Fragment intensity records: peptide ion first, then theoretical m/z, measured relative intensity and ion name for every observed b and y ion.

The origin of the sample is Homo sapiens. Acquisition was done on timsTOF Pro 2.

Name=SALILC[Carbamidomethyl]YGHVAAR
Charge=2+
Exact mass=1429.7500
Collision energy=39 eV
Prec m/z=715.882
peak_mz,RA,Ion
272.160,516,b3
317.193,949,y3
385.245,533,b4
553.320,233,y5
610.342,899,y6
773.405,183,y7
933.436,416,y8
1046.520,799,y9
1114.571,999,b10
1159.604,166,y10
1185.609,916,b11

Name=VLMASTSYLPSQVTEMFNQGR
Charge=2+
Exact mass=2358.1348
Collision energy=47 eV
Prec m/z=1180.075
peak_mz,RA,Ion
415.237,129,b4
474.242,270,y4
621.310,317,y5
752.351,118,y6
853.412,259,b8
966.496,423,b9
982.441,294,y8
1393.653,999,y12
1506.737,118,y13

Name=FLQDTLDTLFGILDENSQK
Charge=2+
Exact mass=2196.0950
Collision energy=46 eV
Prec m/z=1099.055
peak_mz,RA,Ion
476.246,509,y4
605.289,999,y5
605.293,259,b5
833.400,500,y7
833.404,336,b7
946.484,451,y8
1150.574,230,y10
1194.604,259,b10
1263.658,490,y11
1364.710,192,y12

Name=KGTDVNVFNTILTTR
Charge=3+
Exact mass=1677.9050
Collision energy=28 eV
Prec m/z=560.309
peak_mz,RA,Ion
276.167,204,y2
287.171,117,b3
357.693,235,b7 2+
377.214,378,y3
402.198,404,b4
431.227,43,b8 2+
490.298,999,y4
501.267,213,b5
538.772,226,b10 2+
603.382,947,y5
615.310,374,b6
704.430,365,y6
714.378,695,b7
818.473,313,y7
861.446,182,b8
965.541,235,y8
975.489,43,b9
1076.537,96,b10

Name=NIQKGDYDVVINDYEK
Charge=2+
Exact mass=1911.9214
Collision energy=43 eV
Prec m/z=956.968
peak_mz,RA,Ion
439.219,999,y3
554.246,98,y4
656.336,722,b6
668.289,196,y5
1094.536,98,y9
1132.563,178,b10
1245.647,553,b11
1429.648,303,y12
1637.781,562,b14

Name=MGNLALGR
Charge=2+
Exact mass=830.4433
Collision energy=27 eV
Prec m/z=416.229
peak_mz,RA,Ion
232.140,325,y2
303.112,394,b3
345.224,417,y3
416.262,765,y4
529.346,360,y5
600.317,274,b6
643.389,708,y6
700.410,999,y7

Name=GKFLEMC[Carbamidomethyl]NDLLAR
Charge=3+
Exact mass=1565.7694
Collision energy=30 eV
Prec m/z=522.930
peak_mz,RA,Ion
246.156,530,y2
333.192,591,b3
359.240,956,y3
446.276,348,b4
472.324,426,y4
575.319,87,b5
587.351,999,y5
701.394,652,y6
706.359,356,b6
755.381,87,y12 2+
861.425,460,y7
866.390,382,b7
980.433,321,b8
992.465,104,y8
1095.460,261,b9

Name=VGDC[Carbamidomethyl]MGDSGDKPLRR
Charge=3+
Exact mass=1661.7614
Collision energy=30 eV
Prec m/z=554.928
peak_mz,RA,Ion
335.230,999,y5 2+
432.155,94,b4
464.770,268,y8 2+
522.283,393,y9 2+
550.794,433,y10 2+
616.314,181,y11 2+
669.452,275,y5
696.330,653,y12 2+
744.832,87,b14 2+
782.354,503,y14 2+

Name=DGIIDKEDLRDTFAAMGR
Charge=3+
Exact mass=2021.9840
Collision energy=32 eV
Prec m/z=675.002
peak_mz,RA,Ion
286.140,684,b3
363.181,304,y3
434.218,261,y4
505.255,109,y5
578.304,532,b10 2+
635.817,391,b11 2+
652.324,109,y6
686.341,445,b12 2+
691.330,803,y12 2+
753.371,543,y7
755.378,999,y13 2+
812.891,977,y14 2+
869.433,901,y15 2+
925.975,576,y16 2+

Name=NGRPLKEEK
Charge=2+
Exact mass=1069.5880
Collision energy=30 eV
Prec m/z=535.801
peak_mz,RA,Ion
276.155,220,y2
425.226,999,b4
533.293,646,y4
538.310,455,b5
666.405,353,b6
743.430,441,y6
795.447,162,b7
899.531,147,y7
924.490,602,b8